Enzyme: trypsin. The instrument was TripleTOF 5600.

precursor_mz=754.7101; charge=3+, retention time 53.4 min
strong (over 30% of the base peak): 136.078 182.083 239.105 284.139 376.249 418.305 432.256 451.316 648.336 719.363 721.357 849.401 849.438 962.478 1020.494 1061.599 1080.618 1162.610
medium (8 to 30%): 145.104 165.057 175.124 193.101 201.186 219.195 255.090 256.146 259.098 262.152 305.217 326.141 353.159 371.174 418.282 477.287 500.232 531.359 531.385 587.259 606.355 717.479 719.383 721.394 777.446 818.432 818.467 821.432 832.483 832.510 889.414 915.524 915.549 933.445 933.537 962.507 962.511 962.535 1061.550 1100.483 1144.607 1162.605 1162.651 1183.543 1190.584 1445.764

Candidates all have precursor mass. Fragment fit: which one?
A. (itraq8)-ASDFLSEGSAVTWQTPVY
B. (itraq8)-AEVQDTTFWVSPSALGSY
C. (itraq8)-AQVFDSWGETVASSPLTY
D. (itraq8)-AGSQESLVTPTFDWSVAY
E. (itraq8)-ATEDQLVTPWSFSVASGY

The answer is E.

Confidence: firm
Assigned peaks: 849.438 [b5]; 136.078 [immonium Y]; 239.105 [y2]; 1162.610 [b8]; 182.083 [y1]; 1061.599 [b7]; 376.249 [b1]; 721.357 [b4]; 1183.543 [y11-H2O]; 305.217 [whole tag]; 962.511 [b6]; 821.432 [a5]; 371.174 [int PWS]; 1144.607 [b8-H2O]; 1445.764 [b10]